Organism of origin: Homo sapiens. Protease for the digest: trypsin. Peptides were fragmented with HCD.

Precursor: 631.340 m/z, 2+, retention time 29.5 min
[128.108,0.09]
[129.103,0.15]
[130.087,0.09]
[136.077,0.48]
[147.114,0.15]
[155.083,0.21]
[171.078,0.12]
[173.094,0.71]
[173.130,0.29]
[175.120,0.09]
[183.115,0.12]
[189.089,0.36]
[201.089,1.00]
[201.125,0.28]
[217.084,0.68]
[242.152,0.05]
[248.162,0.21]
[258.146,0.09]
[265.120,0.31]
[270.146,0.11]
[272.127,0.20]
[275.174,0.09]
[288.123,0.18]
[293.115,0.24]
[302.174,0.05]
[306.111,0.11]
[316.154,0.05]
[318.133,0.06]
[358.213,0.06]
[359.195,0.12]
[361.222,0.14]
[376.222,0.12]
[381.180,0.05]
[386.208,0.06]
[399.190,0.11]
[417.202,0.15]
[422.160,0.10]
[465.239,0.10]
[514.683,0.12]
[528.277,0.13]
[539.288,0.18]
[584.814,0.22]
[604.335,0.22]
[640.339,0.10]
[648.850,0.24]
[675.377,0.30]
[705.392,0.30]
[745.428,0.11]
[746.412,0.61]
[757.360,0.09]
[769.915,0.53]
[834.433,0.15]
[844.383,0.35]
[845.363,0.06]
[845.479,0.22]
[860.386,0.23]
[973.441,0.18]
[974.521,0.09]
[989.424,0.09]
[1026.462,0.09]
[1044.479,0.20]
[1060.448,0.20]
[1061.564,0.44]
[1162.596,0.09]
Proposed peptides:
1. VTSEVAASLQ[+0.9840]QK (95%)
PTMs: deamidation on Q10
Calculated mass: 1260.6561 Da
Intensity explained: 30%
Source protein: G patch domain-containing protein 2-like (GPATCH2L, Q9NWQ4)
Measured neutral mass: 1260.665 Da
Residues whose order the peaks leave open: S8-Q10
Marked peaks: 147.114 = y1, 275.174 = y2, 604.335 = y5, 675.377 = y6, 746.412 = y7, 845.479 = y8, 974.521 = y9, 1061.564 = y10, 1162.596 = y11, 201.125 = b2, 417.202 = b4, 129.103 = y1-H2O, 130.087 = y1-NH3, 258.146 = y2-NH3, 386.208 = y3-H2O, 183.115 = b2-H2O, 270.146 = b3-H2O, 399.190 = b4-H2O, 640.339 = b7-H2O, 173.130 = a2, 242.152 = internal-VAA, 316.154 = internal-SEV, 318.133 = internal-TSE